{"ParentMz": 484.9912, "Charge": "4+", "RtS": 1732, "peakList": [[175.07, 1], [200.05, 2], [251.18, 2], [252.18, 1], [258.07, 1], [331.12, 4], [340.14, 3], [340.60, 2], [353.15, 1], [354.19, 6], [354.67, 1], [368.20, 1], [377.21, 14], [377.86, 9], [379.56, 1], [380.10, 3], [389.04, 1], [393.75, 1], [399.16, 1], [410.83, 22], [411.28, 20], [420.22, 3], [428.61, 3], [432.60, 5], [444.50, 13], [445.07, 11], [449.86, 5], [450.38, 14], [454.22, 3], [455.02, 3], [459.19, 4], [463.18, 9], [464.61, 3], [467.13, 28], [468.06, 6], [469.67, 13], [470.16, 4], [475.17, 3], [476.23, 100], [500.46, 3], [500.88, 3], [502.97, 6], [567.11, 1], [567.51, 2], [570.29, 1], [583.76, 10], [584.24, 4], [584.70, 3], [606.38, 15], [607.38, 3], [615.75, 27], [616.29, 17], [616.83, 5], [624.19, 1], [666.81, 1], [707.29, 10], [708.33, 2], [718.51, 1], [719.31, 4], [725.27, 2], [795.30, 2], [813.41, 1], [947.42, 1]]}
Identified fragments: y7^2 = 377.21; y9^2 = 502.97; y11^2 = 615.75; y11^3 = 410.83; y12^3 = 444.50; b1 = 420.22; b3 = 606.38; b4 = 707.29; b8-H2O^2 = 583.76; a2 = 463.18; b3 iso1 = 607.38; b4 iso1 = 708.33
Best hit: [+304.2071]-DADTPENHPGTVSHR
Assignment confidence: secure
Modifications: a TMTpro tag on the N-terminus
Precursor error: -0.1 ppm
Share of listed intensity explained: 29%
Backbone bonds with an ion: 5 of 14
Protein: Allergen V5/Tpx-1 related (KY5_5757c, A0A291QH60)
Location: 12-26
Organism: Streptomyces formicae
Measured neutral mass: 1935.936 Da
Order not shown by the fragments: A2-D3, P5-E6, N7-H8, P9-R15

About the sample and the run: This sample is of Streptomyces formicae origin. Experimental condition: material: whole-cell biomass; medium: SFM agar; time: 5 days growth. Protein digestion was performed with trypsin. Peptides were fragmented with CID and the spectra were recorded on Orbitrap Eclipse. Expect fragment mass errors of up to 0.5 m/z.